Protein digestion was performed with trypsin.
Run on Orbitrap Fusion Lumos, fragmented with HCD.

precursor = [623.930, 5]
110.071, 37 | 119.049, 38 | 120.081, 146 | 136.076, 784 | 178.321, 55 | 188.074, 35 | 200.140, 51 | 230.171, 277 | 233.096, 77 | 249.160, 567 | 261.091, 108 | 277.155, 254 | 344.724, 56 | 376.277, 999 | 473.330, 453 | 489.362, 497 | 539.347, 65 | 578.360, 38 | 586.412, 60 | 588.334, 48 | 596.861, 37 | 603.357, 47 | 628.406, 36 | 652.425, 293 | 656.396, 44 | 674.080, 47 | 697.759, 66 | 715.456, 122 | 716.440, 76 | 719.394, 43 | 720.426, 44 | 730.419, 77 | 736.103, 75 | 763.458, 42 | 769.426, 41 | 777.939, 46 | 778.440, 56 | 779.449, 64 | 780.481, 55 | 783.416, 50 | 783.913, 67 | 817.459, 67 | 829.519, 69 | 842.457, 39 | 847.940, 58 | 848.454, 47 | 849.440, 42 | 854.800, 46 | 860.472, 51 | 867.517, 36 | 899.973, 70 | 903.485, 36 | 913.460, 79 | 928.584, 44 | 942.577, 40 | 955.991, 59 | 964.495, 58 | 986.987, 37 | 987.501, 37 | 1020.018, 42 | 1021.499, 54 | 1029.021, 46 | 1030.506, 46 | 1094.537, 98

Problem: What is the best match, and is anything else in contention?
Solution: YLMEEDEDAYK(+229.16)K(+229.16)QFSQYIK(+229.16)
Confidence: confident, 99%

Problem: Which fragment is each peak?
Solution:
mz,ion
376.277,y1
136.076,imm(Y)
249.160,a2
489.362,y2
652.425,y3
230.171,intact tag
277.155,b2
120.081,imm(F)
261.091,int. ME
233.096,int. ME-CO
736.103,y12 3+
817.459,y14 3+
697.759,y11 3+
780.481,y4
860.472,y15 3+
674.080,y10 3+
720.426,int. K(+229.16)QFS
763.458,y4-NH3
987.501,b12 2+
867.517,y5
903.485,y16 3+

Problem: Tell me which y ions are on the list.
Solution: y1, y2, y3, y4, y5, y10, y11, y12, y14, y15 and y16.

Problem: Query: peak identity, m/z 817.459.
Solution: You are looking at y14 3+ at m/z 817.459, which corresponds to the last 14 residues (DEDAYKKQFSQYIK), charge 3+.

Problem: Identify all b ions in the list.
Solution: b2 and b12.